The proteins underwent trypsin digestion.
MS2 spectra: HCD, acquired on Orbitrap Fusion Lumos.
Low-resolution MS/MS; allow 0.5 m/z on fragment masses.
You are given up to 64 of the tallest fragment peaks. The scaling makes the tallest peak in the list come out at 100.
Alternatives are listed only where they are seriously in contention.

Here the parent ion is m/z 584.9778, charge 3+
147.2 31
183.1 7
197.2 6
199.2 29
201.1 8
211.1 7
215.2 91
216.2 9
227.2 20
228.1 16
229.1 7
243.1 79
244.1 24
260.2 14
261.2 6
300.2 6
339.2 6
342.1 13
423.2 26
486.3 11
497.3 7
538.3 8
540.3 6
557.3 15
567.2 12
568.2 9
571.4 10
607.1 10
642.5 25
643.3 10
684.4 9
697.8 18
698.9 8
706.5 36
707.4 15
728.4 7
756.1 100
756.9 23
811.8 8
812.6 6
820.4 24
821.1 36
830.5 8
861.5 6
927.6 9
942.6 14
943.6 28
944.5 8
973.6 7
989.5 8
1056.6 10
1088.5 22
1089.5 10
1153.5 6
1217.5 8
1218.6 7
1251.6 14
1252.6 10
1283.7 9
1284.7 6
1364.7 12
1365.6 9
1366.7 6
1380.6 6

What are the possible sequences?
LEVQAFERIEDYIK
Match confidence: 99%

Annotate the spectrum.
147.2 → y(1)
260.2 → y(2)
423.2 → y(3)
538.3 → y(4)
607.1 → y(9)^2
1283.7 → y(10)
642.5 → y(10)^2
706.5 → y(11)^2
756.1 → y(12)^2
820.4 → y(13)^2
243.1 → b(2)
342.1 → b(3)
973.6 → b(8)
215.2 → a(2)
1284.7 → y(10) 13C

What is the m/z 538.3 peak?
For m/z 538.3, the assignment is y(4): the last 4 residues (DYIK), charge 1+.

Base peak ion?
m/z 756.1: y(12)^2, the last 12 residues (VQAFERIEDYIK), charge 2+.